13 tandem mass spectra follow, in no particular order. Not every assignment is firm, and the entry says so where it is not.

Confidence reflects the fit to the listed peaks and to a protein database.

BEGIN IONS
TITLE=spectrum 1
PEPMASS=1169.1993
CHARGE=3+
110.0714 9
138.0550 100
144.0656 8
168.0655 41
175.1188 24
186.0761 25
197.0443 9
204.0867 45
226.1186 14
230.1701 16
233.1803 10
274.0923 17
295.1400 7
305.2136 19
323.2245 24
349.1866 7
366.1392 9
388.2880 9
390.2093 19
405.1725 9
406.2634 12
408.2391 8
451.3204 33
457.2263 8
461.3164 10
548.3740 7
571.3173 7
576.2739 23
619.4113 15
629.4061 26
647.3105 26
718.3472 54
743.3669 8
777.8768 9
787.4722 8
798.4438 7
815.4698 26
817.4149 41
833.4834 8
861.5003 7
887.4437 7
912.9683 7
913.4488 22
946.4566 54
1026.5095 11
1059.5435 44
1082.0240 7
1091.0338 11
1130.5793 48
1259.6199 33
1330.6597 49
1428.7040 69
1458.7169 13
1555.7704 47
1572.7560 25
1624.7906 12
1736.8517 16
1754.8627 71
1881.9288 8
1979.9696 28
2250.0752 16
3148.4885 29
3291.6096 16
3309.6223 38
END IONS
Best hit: (+304.21)-RVS(+79.97)GEPQQSGDGSLS(+79.97)PQAEAIEVAAGESAGR selected as M+1
Conf.: 90%
Theoretical neutral mass: 3503.5892 Da | Neutral mass: 3504.576 Da (M+1 peak) | Stretches of unproven order: V2-E5, P6-S15, G26-E27, S28-G30
Marked peaks: y1 175.1188, internal PQ 226.1186, tag ion 305.2136, y4 390.2093, b5-98^2+ 408.2391, b5^2+ 457.2263, b1 461.3164, y6 576.2739, b3-98 629.4061, y7 647.3105, y8 718.3472, b5-98 815.4698, y9 817.4149, b5 913.4488, y10 946.4566, y11 1059.5435, y12 1130.5793, y13 1259.6199, y14 1330.6597, y15 1458.7169, y16 1555.7704, y17-98 1624.7906, y20-98 1881.9288

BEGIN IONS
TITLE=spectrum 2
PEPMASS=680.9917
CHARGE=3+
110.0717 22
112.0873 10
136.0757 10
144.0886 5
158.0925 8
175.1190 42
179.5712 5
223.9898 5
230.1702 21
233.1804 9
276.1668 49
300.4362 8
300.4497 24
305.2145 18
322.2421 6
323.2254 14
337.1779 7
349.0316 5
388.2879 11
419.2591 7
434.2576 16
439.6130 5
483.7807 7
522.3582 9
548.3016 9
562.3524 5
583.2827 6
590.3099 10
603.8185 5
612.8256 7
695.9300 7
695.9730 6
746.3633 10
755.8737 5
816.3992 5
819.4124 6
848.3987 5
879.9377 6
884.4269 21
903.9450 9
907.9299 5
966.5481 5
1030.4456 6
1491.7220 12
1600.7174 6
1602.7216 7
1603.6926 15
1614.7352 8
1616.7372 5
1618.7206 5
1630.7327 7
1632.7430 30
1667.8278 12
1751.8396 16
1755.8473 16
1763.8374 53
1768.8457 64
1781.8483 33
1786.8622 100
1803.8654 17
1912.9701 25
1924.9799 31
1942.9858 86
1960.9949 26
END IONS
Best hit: (+304.21)-Q(+0.98)S(+79.97)SEEEEK(+304.21)ETR
Conf.: 55%
Neutral mass: 2039.953 Da
Marked peaks: immonium R-17 112.0873, y1-17 158.0925, y1 175.1190, y2 276.1668, tag ion 305.2145, y4^2+ 419.2591, b1 434.2576, y5^2+ 483.7807, y6^2+ 548.3016, b3-98 590.3099, y7-18^2+ 603.8185, y7^2+ 612.8256, b5-98 848.3987, y5 966.5481, b9-98 1667.8278

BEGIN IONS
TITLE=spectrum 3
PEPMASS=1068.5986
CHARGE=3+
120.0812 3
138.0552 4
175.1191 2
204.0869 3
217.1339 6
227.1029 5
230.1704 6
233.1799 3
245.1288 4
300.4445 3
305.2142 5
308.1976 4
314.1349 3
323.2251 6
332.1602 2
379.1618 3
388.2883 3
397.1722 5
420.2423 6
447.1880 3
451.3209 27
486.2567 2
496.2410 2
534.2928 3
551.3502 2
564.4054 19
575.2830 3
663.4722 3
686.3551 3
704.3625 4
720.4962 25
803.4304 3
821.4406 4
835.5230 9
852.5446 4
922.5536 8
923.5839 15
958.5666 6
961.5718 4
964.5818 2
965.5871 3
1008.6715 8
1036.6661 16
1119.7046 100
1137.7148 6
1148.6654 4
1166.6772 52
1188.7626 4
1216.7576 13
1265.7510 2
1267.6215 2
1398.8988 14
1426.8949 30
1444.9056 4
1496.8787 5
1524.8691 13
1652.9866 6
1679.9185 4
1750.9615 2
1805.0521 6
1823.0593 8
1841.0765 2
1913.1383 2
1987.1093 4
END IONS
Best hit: (+304.21)-DK(+304.21)AITPPLPES(+79.97)TVPFSN(+0.98)GVLK(+304.21)
Conf.: 90%
Theoretical neutral mass: 3202.7712 Da | Neutral mass: 3202.774 Da | Stretches of unproven order: P6-L8, P9-T12, P14-F15
Marked peaks: immonium F 120.0812, internal PF-28 217.1339, internal PE 227.1029, internal PF 245.1288, tag ion 305.2142, internal PPL 308.1976, internal PFS 332.1602, b1 420.2423, internal PFSN(+0.98) 447.1880, y1 451.3209, internal PPLPE 534.2928, y2 564.4054, y3 663.4722, y4 720.4962, y5 835.5230, b2 852.5446, y6 922.5536, b3 923.5839, a4 1008.6715, b4 1036.6661, b5-18 1119.7046, b5 1137.7148, y8-18 1148.6654, y8 1166.6772, b6-18 1216.7576, y9 1265.7510, b8-18 1426.8949, b8 1444.9056, b10-18 1652.9866, b12-98 1841.0765

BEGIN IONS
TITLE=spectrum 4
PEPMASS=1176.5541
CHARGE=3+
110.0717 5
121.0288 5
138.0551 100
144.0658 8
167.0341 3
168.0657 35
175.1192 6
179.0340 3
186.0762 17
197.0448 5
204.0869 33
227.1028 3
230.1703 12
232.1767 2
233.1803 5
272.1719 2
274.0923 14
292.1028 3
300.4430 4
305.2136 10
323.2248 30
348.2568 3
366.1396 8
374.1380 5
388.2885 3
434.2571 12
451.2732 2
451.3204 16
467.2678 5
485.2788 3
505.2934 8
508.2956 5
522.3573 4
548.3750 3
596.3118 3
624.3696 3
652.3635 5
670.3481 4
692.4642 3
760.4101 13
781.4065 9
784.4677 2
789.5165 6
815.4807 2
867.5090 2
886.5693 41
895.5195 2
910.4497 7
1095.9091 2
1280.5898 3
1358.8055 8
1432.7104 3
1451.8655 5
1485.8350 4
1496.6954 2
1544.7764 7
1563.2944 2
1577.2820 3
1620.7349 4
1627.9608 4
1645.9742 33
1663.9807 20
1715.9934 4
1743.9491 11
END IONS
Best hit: (+304.21)-EAFEEM(+15.99)EGTSPSS(+79.97)PPPSGVRS(+79.97)PPGLAK(+304.21) selected as M+2
Conf.: 40%
Also possible: (+304.21)-EAFEEM(+15.99)EGTS(+79.97)PSSPPPSGVRS(+79.97)PPGLAK(+304.21) selected as M+2, probability 30%; (+304.21)-EAFEEM(+15.99)EGT(+79.97)SPSSPPPSGVRS(+79.97)PPGLAK(+304.21) selected as M+2, probability 5%
The doubt is over which residue is modified.
Neutral mass: 3526.640 Da (M+2 peak)
Marked peaks (first sequence): tag ion 305.2136, b1 434.2571, y1 451.3204, b2 505.2934, y2 522.3573, a3 624.3696, b3 652.3635, y4 692.4642, b4 781.4065, y5 789.5165, y6 886.5693, b5 910.4497, b9-64 1280.5898, y12-98 1451.8655, y14-98 1645.9742, y14 1743.9491

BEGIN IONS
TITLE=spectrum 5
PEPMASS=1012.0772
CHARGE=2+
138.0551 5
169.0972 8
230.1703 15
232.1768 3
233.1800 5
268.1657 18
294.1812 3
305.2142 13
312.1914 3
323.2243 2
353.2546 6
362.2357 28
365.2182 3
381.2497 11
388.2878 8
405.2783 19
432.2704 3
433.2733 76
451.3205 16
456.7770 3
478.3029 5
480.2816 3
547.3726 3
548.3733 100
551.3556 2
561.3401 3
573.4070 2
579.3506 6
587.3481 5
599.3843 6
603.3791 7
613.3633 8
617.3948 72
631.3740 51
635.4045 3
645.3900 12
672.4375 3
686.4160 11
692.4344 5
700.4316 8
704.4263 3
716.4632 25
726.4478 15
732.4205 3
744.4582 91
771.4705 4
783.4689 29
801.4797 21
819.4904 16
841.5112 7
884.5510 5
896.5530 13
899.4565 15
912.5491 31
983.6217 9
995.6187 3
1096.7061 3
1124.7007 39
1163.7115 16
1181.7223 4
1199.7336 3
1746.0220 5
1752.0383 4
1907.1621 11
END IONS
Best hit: (+304.21)-GAPTLPAVIPSS(+79.97)PK(+304.21)
Conf.: 55%
Also possible: (+304.21)-GAPTLPAVIPS(+79.97)SPK(+304.21), probability 45%
The doubt is over which residue is modified.
Neutral mass: 2022.140 Da
Marked peaks (first sequence): internal AP 169.0972, internal PAV 268.1657, internal PTL-18 294.1812, tag ion 305.2142, internal PTL 312.1914, b1 362.2357, internal LPAV 381.2497, a2 405.2783, b2 433.2733, y1 451.3205, internal PAVIP 478.3029, internal PTLPA 480.2816, y2 548.3733, internal PTLPAV 579.3506, a4 603.3791, b4-18 613.3633, y3-98 617.3948, b4 631.3740, y4-98 704.4263, a5 716.4632, b5-18 726.4478, b5 744.4582, y5-98 801.4797, b6 841.5112, a7 884.5510, y5 899.4565, b7 912.5491, a9 1096.7061, b9 1124.7007, y9-98 1181.7223

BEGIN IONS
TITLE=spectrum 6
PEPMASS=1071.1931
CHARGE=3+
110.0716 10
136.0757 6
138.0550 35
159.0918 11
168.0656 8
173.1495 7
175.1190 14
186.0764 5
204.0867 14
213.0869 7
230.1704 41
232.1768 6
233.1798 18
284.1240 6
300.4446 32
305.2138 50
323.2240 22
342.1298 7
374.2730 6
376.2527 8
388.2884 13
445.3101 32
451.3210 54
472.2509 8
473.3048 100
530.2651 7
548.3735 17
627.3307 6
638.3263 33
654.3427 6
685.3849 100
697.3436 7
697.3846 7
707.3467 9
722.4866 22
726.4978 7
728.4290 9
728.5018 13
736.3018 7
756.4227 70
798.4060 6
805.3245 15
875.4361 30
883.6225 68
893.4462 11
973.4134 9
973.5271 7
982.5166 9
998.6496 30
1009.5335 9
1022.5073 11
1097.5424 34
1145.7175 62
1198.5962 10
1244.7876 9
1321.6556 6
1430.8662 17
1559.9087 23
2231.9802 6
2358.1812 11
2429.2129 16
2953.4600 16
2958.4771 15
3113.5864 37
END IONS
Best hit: (+304.21)-PAPDAPEDTGDS(+79.97)DEWVFDK(+304.21)K(+304.21)
Conf.: 85%
Also possible: (+304.21)-PAPDAPEDT(+79.97)GDSDEWVFDK(+304.21)K(+304.21), probability 10%
The doubt is over which residue is modified.
Theoretical neutral mass: 3210.5580 Da | Neutral mass: 3210.557 Da | Stretches of unproven order: P1-A2, P3-D4, P6-E7, G10-D13
Marked peaks (first sequence): immonium W 159.0918, internal PD 213.0869, internal APD 284.1240, tag ion 305.2138, internal PED 342.1298, a1 374.2730, a2 445.3101, y1 451.3210, b2 473.3048, b4 685.3849, a5 728.4290, b5 756.4227, y2 883.6225, b7 982.5166, y3 998.6496, b8 1097.5424, y4 1145.7175, b9 1198.5962, y5 1244.7876, y6 1430.8662, y7 1559.9087, y15-98 2358.1812, y16-98 2429.2129

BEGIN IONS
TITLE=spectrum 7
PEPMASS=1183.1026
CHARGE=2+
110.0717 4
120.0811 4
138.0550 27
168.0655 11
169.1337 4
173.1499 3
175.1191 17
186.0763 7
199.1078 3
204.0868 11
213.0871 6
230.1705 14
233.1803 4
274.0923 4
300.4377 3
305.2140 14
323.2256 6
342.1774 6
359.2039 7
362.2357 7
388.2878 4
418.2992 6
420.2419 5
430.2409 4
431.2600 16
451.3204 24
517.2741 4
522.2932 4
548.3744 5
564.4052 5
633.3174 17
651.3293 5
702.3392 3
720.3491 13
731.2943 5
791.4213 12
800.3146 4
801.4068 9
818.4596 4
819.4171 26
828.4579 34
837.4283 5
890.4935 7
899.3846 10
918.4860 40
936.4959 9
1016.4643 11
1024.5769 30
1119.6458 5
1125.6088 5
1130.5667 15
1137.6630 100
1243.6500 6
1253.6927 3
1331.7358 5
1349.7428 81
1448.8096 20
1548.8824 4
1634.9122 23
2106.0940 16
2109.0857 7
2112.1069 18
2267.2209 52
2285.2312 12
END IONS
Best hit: (+304.21)-GS(+79.97)SDSVVPDLPVPTISAPSR
Conf.: 95%
Also possible: (+304.21)-GSS(+79.97)DSVVPDLPVPTISAPSR, probability 5%
The doubt is over which residue is modified.
Theoretical neutral mass: 2364.1899 Da | Neutral mass: 2364.191 Da | Stretches of unproven order: S2-D4, S5-V6, P8-D9, P11-V12, P13-I15, P18-S19
Marked peaks (first sequence): y1 175.1191, internal PT 199.1078, internal PD 213.0871, tag ion 305.2140, y3-17 342.1774, y3 359.2039, b1 362.2357, y4 430.2409, b2-98 431.2600, y5 517.2741, internal PDLPV 522.2932, b4-98 633.3174, b5-98 720.3491, b4 731.2943, b5-18 800.3146, b6-98 819.4171, y8 828.4579, b6-18 899.3846, b7-98 918.4860, b7 1016.4643, y10 1024.5769, y11-18 1119.6458, b9-98 1130.5667, y11 1137.6630, b10-98 1243.6500, y13-18 1331.7358, y13 1349.7428, y14 1448.8096, y16 1634.9122

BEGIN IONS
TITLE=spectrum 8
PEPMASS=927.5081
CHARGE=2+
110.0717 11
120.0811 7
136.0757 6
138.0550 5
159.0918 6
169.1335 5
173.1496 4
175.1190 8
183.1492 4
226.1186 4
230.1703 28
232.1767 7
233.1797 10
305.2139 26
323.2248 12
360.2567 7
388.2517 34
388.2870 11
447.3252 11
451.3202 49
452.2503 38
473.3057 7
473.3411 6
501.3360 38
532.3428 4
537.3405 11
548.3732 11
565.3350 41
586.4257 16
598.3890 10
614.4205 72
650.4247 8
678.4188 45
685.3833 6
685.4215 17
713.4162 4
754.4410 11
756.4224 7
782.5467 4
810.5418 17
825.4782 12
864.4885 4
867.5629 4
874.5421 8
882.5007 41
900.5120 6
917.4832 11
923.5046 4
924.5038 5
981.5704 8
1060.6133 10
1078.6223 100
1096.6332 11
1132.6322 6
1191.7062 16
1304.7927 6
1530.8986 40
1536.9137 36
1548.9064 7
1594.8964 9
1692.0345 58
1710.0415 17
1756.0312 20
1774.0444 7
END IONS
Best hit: (+304.21)-M(+15.99)ILPVGAS(+79.97)SFK(+304.21)
Conf.: 99%
Theoretical neutral mass: 1853.0019 Da | Neutral mass: 1853.002 Da | Stretches of unproven order: P4-V5, G6-S8
Marked peaks: immonium F 120.0811, tag ion 305.2139, y1 451.3202, b1 452.2503, b2-64 501.3360, a2 537.3405, b2 565.3350, y2 598.3890, b3-64 614.4205, a3 650.4247, b3 678.4188, y3 685.4215, y4-98 754.4410, b5-64 810.5418, y5-98 825.4782, b6-64 867.5629, b5 874.5421, y6-98 882.5007, y7-98 981.5704, y8-98 1078.6223, y9-98 1191.7062, y10-98 1304.7927

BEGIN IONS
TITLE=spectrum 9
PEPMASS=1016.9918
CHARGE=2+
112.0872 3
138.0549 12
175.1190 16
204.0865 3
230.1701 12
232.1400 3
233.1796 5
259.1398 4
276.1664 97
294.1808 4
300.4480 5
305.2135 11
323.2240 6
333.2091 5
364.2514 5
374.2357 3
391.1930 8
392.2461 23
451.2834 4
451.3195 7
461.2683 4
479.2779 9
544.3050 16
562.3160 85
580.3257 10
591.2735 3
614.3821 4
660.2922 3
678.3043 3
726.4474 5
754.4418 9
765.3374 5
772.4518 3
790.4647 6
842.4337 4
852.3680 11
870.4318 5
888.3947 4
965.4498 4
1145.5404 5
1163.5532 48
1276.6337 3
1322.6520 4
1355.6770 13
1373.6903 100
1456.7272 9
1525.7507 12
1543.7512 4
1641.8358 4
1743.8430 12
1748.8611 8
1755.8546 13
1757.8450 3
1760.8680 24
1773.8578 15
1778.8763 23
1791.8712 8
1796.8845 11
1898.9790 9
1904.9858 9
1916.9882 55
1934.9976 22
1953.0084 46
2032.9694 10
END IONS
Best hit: (+304.21)-SSTPLPT(+79.97)ISSSAEN(+0.98)TR
Conf.: 80%
Neutral mass: 2031.969 Da
Marked peaks: immonium R-17 112.0872, y1 175.1190, y2-17 259.1398, y2 276.1664, tag ion 305.2135, a1 364.2514, y3 391.1930, b1 392.2461, a2 451.2834, b2-18 461.2683, b2 479.2779, b3-18 562.3160, b3 580.3257, y5 591.2735, y6-18 660.2922, y6 678.3043, y7 765.3374, b5-18 772.4518, b5 790.4647, y8 852.3680, y9 965.4498, y11-98 1145.5404, b10 1355.6770, y14-98 1456.7272, y15-98 1543.7512, prec 2032.9694

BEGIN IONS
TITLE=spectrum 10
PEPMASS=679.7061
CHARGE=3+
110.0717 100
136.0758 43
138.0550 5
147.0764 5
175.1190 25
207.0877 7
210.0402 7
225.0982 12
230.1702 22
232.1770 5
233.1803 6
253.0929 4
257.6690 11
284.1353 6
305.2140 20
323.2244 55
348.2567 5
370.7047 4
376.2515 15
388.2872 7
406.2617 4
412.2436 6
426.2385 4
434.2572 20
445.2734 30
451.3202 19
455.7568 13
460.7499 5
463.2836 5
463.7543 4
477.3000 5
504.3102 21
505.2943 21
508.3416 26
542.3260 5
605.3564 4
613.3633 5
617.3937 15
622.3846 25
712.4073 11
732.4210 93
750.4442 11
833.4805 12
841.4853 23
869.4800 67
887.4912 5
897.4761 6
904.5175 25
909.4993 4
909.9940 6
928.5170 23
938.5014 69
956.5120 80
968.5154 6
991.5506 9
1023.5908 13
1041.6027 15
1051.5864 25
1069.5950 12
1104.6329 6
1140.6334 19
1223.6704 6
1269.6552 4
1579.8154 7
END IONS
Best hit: (+304.21)-AQIN(+0.98)HSIAM(+15.99)QNGK(+304.21)
Conf.: 98%
Theoretical neutral mass: 2036.0970 Da | Neutral mass: 2036.096 Da | Stretches of unproven order: none
Marked peaks: immonium H 110.0717, internal HS-18 207.0877, internal HS 225.0982, internal N(+0.98)H 253.0929, tag ion 305.2140, a1 348.2567, b1 376.2515, b5-18^2+ 426.2385, y1 451.3202, b2 504.3102, y2 508.3416, y3-17 605.3564, b3 617.3937, y3 622.3846, b4 732.4210, y4 750.4442, y5-64 833.4805, a5 841.4853, b5 869.4800, y5 897.4761, y6-64 904.5175, a6 928.5170, b6-18 938.5014, b6 956.5120, y6 968.5154, a7 1041.6027, b7-18 1051.5864, b7 1069.5950, y8-64 1104.6329, b8 1140.6334, b9-64 1223.6704, b9-18 1269.6552

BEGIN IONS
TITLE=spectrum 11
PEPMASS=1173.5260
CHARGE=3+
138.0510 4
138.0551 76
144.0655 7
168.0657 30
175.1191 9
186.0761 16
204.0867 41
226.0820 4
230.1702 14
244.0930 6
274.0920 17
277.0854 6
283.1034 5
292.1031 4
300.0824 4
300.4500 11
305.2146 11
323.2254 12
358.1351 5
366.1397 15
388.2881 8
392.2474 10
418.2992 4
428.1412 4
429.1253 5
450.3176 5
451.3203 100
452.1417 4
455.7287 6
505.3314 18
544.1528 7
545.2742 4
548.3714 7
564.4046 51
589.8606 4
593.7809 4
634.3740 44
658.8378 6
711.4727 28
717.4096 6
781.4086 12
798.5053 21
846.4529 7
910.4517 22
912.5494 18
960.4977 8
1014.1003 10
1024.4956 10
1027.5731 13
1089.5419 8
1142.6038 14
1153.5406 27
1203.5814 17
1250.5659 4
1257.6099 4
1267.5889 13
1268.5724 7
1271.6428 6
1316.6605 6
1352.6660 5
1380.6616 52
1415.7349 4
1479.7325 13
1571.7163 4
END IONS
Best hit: (+304.21)-SLEM(+15.99)ENENLVENGADS(+79.97)DEDDNSFLK(+304.21)
Conf.: 99%
Theoretical neutral mass: 3517.5577 Da | Neutral mass: 3517.556 Da | Stretches of unproven order: E11-D17
Marked peaks: internal EN-18 226.0820, internal EN 244.0930, internal EM(+15.99) 277.0854, tag ion 305.2146, internal NEN 358.1351, b1 392.2474, y1 451.3203, b2 505.3314, y2 564.4046, b3 634.3740, y3 711.4727, b4-64 717.4096, b4 781.4086, y4 798.5053, b5-64 846.4529, b5 910.4517, y5 912.5494, b6-64 960.4977, b6 1024.4956, y6 1027.5731, b7-64 1089.5419, y7 1142.6038, b7 1153.5406, b8-64 1203.5814, b8 1267.5889, y8 1271.6428, b9-64 1316.6605, a9 1352.6660, b9 1380.6616, b10-64 1415.7349, b10 1479.7325

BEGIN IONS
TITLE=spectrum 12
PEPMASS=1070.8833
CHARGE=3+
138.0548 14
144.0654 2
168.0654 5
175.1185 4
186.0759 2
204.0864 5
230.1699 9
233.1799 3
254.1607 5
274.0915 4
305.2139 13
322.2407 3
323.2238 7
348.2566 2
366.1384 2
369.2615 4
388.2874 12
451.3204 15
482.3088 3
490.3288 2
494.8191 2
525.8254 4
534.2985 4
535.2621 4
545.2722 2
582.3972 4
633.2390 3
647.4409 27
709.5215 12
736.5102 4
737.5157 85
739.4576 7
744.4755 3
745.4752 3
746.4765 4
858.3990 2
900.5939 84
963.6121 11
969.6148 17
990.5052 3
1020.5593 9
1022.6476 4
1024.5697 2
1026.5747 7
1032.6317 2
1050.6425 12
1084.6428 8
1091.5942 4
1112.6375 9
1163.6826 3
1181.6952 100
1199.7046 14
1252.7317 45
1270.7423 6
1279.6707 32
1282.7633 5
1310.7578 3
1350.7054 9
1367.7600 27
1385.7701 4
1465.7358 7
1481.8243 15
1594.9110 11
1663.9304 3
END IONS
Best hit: [+304.2071]-K[+304.2071]PESPYGNLC[+45.9877]DAPDS[+79.9663]PRPVK[+304.2071] selected as M+2
Conf.: 90%
Neutral mass: 3209.628 Da (M+2 peak)
Marked peaks: internal PR 254.1607, tag ion 305.2139, b1^2+ 369.2615, y1 451.3204, b3^2+ 482.3088, b4^2+ 525.8254, y6^2+ 534.2985, internal PYGNL 545.2722, internal PDS[+79.9663]PR 633.2390, y3 647.4409, a1 709.5215, b1 737.5157, y5 900.5939, b3 963.6121, y6-98 969.6148, a4 1022.6476, b4-18 1032.6317, b4 1050.6425, y7-98 1084.6428, y8-98 1181.6952, y9-98 1252.7317, y8 1279.6707, a6 1282.7633, b6 1310.7578, y9 1350.7054, y10 1465.7358, b8 1481.8243, b9 1594.9110

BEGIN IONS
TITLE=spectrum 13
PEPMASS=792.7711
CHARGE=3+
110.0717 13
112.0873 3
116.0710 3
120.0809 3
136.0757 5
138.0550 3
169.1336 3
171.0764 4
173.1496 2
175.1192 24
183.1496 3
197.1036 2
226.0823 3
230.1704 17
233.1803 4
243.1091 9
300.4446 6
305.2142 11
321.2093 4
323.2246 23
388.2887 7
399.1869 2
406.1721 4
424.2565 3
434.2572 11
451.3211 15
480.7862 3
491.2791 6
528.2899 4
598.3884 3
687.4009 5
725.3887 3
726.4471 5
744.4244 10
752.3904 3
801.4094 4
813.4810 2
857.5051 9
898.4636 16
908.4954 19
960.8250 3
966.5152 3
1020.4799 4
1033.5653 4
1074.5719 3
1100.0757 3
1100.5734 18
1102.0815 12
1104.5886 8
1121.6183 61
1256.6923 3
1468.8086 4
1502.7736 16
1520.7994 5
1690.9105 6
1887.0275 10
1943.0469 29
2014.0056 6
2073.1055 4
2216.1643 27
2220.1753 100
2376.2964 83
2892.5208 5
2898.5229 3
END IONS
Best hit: (+304.21)-EGPVGLP(+15.99)GIDGRP(+15.99)GPIGPAGAR
Conf.: 35%
Neutral mass: 2375.291 Da
Marked peaks: immonium R-17 112.0873, y1 175.1192, tag ion 305.2142, internal P(+15.99)GID 399.1869, b1 434.2572, b2 491.2791, y6 528.2899, b4 687.4009, b5 744.4244, b6 857.5051, y10 908.4954, y12-17 1104.5886, y12 1121.6183, b12 1468.8086, y16-17 1502.7736, y21 1943.0469, prec 2376.2964

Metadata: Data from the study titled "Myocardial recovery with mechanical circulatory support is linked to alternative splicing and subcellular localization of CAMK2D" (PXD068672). The sample is from Homo sapiens. Digestion: trypsin. The instrument used was Q Exactive HF-X. Fragment peaks have been charge-reduced to 1+ wherever their charge could be determined.